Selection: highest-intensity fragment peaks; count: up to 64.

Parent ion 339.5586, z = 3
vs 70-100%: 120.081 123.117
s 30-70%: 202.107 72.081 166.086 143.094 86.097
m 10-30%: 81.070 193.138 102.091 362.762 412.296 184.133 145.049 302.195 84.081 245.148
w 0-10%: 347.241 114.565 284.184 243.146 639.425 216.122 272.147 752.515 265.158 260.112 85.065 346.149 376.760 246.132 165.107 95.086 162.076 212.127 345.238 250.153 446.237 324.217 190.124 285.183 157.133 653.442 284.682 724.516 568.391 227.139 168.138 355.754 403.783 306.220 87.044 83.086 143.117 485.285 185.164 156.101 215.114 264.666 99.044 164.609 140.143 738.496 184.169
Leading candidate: VARKLALVF
Confidence: probable, 95%
Close rivals: none found
Mods: none; Precursor mass error: -0.3 ppm; Explained intensity: 34%; Cleavages seen: 4 of 8; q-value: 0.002; Organism: Homo sapiens
What each peak is:
ion	m/z
y1	166.086
y2	265.158
b5	568.391
b6	639.425
b7	752.515
b7(2+)	376.760
a2	143.117
a7	724.516
immonium V	72.081
immonium K-17	84.081
immonium L/I	86.097
immonium F	120.081

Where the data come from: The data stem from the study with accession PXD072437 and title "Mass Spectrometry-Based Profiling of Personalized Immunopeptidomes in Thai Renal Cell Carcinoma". The specimen is from Homo sapiens. Tissue pulverised and lysed; HLA class I complexes immunopurified with W6/32 antibody on Protein G; peptides eluted in 10% acetic acid; offline RP-HPLC into 11 pooled fractions; nano LC-MS/MS on Q Exactive, label-free. Conditions of this sample: material: kidney tumour tissue; clinical group: renal cell carcinoma; extract: HLA class I immunopeptides (W6/32 immunoprecipitation); fraction: 6. A protease was not used on the sample before the peptides were measured. Analysis was carried out on Q Exactive HF.